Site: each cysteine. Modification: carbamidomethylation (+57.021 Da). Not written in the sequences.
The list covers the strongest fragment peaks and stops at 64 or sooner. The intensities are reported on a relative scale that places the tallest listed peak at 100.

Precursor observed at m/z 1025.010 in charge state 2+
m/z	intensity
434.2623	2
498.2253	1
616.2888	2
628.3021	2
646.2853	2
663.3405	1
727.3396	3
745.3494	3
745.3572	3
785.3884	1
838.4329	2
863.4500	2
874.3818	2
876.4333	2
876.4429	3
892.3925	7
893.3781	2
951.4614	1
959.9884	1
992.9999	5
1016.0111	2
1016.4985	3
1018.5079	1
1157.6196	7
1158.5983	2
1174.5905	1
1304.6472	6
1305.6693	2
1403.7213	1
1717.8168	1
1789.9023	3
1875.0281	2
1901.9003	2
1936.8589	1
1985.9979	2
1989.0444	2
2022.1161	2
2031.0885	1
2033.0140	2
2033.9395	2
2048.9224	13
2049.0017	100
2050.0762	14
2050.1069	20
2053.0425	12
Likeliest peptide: MQN(+0.98)GTLVM(+15.99)PAINVNDSVTK
Assignment confidence: moderate, 70%
Observed mass: 2048.005 Da
Explained peaks: prec at 2049.0017, b8 at 892.3925, y11 at 1157.6196, y12 at 1304.6472, prec-64^2 at 992.9999, y8 at 876.4429, prec-17^2 at 1016.4985, y17 at 1789.9023, b7 at 745.3572, b7-18 at 727.3396, b6 at 646.2853, y4 at 434.2623, b8-18 at 874.3818, y13 at 1403.7213

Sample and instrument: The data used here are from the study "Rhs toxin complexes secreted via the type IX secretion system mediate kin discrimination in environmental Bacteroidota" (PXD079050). Sampled organism(s): Chryseobacterium nematophagum. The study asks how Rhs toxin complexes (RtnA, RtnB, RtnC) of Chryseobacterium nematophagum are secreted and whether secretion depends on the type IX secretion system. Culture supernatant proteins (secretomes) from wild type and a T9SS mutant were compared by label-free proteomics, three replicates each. Protein cleavage by trypsin. Which instrument? timsTOF HT.